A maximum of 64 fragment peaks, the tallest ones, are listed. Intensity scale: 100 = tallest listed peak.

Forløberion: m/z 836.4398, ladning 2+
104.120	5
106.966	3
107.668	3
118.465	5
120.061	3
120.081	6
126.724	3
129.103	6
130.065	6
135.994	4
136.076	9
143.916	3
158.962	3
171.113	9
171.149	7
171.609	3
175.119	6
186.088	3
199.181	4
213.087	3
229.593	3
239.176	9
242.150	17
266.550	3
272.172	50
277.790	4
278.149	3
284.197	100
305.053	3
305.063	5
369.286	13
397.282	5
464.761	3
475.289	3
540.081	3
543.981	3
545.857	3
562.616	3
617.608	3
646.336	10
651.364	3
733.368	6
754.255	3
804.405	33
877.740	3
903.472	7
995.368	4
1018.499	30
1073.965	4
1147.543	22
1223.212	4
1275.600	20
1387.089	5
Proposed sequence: LGLIQEDVASSC(+71.04)IPR
Estimated confidence: fair
Other contenders: n/a
Interpreted peaks:
171.113: b2
175.119: y1
242.150: int. IQ
272.172: y2
284.197: b3
369.286: a4
397.282: b4
646.336: y5
733.368: y6
804.405: y7
903.472: y8
1018.499: y9
1147.543: y10
1275.600: y11

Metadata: The sample under study is from Mus musculus. The protease here was trypsin. The peptides were measured on Q Exactive HF. Peaks come from MaxQuant's processed lists, in which most multiply charged fragments are given as 1+.